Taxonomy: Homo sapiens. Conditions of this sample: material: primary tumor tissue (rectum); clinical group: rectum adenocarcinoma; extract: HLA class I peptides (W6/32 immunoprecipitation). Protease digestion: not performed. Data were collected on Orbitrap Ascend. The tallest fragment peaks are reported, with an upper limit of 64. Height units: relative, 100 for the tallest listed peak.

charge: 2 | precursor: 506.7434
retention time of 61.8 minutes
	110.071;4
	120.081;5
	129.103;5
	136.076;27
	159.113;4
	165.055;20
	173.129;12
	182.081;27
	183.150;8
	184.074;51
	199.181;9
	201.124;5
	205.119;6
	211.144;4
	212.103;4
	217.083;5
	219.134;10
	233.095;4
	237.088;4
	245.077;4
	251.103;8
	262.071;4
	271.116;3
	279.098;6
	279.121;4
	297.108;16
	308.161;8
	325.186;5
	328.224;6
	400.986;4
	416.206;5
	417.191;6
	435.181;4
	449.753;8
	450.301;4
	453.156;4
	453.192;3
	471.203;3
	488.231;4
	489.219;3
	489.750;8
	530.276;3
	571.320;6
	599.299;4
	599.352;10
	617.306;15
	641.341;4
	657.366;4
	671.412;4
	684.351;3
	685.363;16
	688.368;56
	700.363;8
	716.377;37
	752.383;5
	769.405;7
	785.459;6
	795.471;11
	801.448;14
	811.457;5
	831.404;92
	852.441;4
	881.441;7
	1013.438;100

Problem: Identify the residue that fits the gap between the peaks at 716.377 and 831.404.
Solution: They sit 115.027 apart, and that matches aspartate (D) (residue mass 115.027).

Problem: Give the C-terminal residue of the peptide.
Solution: Residue: tyrosine (Y).

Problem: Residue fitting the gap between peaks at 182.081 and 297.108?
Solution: The separation is 115.027, consistent with aspartate (D) at residue mass 115.027.

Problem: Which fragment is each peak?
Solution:
y1: 182.081
y2: 297.108
y7: 881.441
b3: 417.191
b4: 530.276
b5: 617.306
b6: 716.377
b7: 831.404
b7^2+: 416.206
y2-H2O: 279.098
b5-H2O: 599.299
a2: 233.095
immonium Y: 136.076

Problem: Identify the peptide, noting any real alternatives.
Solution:
  MERLSVDY 0.99